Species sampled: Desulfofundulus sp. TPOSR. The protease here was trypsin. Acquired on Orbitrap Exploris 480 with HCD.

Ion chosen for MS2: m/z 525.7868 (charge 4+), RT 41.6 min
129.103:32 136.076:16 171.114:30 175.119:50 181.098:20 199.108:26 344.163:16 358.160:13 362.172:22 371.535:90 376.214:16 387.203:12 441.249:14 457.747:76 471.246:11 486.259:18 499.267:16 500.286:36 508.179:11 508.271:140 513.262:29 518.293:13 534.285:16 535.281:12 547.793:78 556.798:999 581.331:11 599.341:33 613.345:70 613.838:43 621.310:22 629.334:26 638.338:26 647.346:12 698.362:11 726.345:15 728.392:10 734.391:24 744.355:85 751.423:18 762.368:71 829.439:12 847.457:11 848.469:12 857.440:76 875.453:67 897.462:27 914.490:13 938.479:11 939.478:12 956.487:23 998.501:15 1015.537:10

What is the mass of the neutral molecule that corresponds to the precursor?
With 1.00728 as the proton mass, (m/z − 1.00728) × 4 = 2099.118 Da.

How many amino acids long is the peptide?
A total of 17 residues.

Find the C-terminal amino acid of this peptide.
Arginine (R)

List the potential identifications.
EFKLEDILPTYLSYGRR
Confidence in the match: firm, 99%
Lower-ranked matches: n/a

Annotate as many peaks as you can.
  175.119 y1
  638.338 y5
  751.423 y6
  376.214 y6²⁺
  914.490 y7
  457.747 y7²⁺
  1015.537 y8
  508.271 y8²⁺
  556.798 y9²⁺
  371.535 y9³⁺
  613.345 y10²⁺
  518.293 b4
  647.346 b5
  762.368 b6
  875.453 b7
  534.285 y4-NH3
  621.310 y5-NH3
  734.391 y6-NH3
  897.462 y7-NH3
  998.501 y8-NH3
  499.267 y8-H2O²⁺
  547.793 y9-H2O²⁺
  387.203 b3-H2O
  500.286 b4-H2O
  629.334 b5-H2O
  744.355 b6-H2O
  857.440 b7-H2O
  486.259 b8-NH3²⁺
  847.457 a7
  171.114 PT-CO internal
  181.098 PT-H2O internal
  199.108 PT internal
  344.163 PTY-H2O internal
  358.160 LED internal
  362.172 PTY internal
  471.246 LEDI internal
  136.076 imm. Y

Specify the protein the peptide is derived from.
Adenylosuccinate synthetase (purA, A0A1M6D4E7, Desulfofundulus thermosubterraneus), residues 179 to 195.

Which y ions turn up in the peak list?
y1, y5, y6, y7, y8, y9 and y10.

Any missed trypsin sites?
Yes, 2: after K3 and R16.

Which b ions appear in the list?
b4, b5, b6 and b7.